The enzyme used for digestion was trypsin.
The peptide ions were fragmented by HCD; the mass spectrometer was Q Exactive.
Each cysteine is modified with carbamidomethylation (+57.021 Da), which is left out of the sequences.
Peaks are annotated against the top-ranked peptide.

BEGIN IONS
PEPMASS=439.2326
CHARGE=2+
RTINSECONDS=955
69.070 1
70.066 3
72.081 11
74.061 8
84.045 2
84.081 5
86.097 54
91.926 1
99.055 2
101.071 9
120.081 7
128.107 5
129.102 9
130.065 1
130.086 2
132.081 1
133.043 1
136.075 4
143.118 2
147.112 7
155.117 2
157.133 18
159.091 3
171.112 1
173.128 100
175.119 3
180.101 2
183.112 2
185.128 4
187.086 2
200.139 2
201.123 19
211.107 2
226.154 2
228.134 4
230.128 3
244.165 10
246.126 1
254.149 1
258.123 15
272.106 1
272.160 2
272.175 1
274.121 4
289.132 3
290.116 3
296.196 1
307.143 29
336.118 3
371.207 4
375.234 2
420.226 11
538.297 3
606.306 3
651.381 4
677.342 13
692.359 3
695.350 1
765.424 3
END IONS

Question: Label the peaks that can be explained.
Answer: 147.112 -> y1 +K; 307.143 -> y2 +C; 420.226 -> y3 +I; 606.306 -> y4 +W; 677.342 -> y5 +A; 201.123 -> b2 +TV; 272.160 -> b3 +A; 129.102 -> y1-H2O; 130.086 -> y1-NH3; 289.132 -> y2-H2O; 290.116 -> y2-NH3; 183.112 -> b2-H2O; 254.149 -> b3-H2O; 74.061 -> a1; 173.128 -> a2; 244.165 -> a3; 143.118 -> int. VA-CO; 171.112 -> int. VA; 230.128 -> int. AW-CO; 246.126 -> int. IC-CO; 258.123 -> int. AW; 274.121 -> int. IC; 371.207 -> int. AWI; 72.081 -> Imm-V; 84.081 -> Imm-K-NH3; 86.097 -> Imm-L/I; 133.043 -> Imm-C(cam); 159.091 -> Imm-W

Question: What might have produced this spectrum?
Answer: TVAWICK [99%]

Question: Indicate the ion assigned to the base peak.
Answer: The m/z 173.128 peak is a2, meaning the first 2 residues (TV), charge 1+, minus CO.